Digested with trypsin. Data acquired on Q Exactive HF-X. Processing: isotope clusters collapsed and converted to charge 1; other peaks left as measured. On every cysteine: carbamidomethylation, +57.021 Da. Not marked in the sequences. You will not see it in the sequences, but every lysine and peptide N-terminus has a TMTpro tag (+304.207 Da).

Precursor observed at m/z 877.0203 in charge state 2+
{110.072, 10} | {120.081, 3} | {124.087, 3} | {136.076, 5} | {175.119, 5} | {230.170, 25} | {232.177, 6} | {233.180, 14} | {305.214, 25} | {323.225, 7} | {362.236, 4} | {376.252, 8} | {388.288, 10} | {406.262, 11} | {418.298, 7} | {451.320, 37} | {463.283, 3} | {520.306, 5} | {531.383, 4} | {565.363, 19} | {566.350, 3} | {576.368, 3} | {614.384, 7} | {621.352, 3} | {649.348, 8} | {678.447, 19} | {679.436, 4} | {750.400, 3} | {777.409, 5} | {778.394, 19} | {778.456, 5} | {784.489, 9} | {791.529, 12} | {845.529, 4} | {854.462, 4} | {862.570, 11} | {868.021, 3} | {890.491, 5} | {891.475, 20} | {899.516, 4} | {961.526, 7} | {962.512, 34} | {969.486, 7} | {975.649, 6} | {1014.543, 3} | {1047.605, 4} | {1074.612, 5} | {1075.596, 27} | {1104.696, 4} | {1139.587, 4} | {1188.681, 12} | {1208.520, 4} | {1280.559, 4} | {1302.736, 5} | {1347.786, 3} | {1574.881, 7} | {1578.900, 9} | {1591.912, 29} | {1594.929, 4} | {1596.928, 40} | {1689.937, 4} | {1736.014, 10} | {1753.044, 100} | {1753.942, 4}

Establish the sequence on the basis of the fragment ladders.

Converting the precursor at m/z 877.0203 (2+) to neutral mass gives 1752.026 Da.

With water plus a proton (19.018) as the starting point, the y ladder from the C-terminus reads:
y1 451.320: +432.302 = K(+304.21)
y2 565.363: +114.043 = N
y3 678.447: +113.084 = L/I
y4 791.529: +113.082 = L/I
y5 862.570: +71.041 = A
y6 975.649: +113.079 = L/I
y7 1104.696: +129.047 = E
y9 1347.786: +243.090 = maybe D + Q, or E + N, or G + W; order not shown
Gap between the last y ion and the whole peptide (MH+): 405.25 = T with the terminal +304.21

b series from the N-terminal end, starting value H+ (1.007):
b1 406.262: +405.255 = T with the terminal +304.21
b2 520.306: +114.044 = N
b3 649.348: +129.042 = a mass that would fit E
b4 778.394: +129.046 = E
b5 891.475: +113.081 = L/I
b6 962.512: +71.037 = A
b7 1075.596: +113.084 = L/I
b8 1188.681: +113.085 = L/I
Delta mass, final b ion to full peptide (MH+ minus water): 546.34 = maybe K(+304.21) + N; order not shown

Reading, N- to C-terminus: TN(129.042 Da)ELALLNK (unresolved stretches are given as masses). Leu and Ile weigh the same, so both are written L.

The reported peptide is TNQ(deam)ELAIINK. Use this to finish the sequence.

Q(deam) accounts for the 129.042 gap (calc. 129.043).
Peptide mass: 1752.028 Da (calculated).

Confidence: very likely, 95%
What each peak is: [(451.320, "y1"), (565.363, "y2"), (678.447, "y3"), (791.529, "y4"), (862.570, "y5"), (975.649, "y6"), (1104.696, "y7"), (1347.786, "y9"), (406.262, "b1"), (520.306, "b2"), (649.348, "b3"), (778.394, "b4"), (891.475, "b5"), (962.512, "b6"), (1075.596, "b7"), (1188.681, "b8"), (621.352, "a3"), (750.400, "a4"), (1047.605, "a7"), (868.021, "prec-H2O^2+"), (1753.044, "prec"), (305.214, "tag ion")]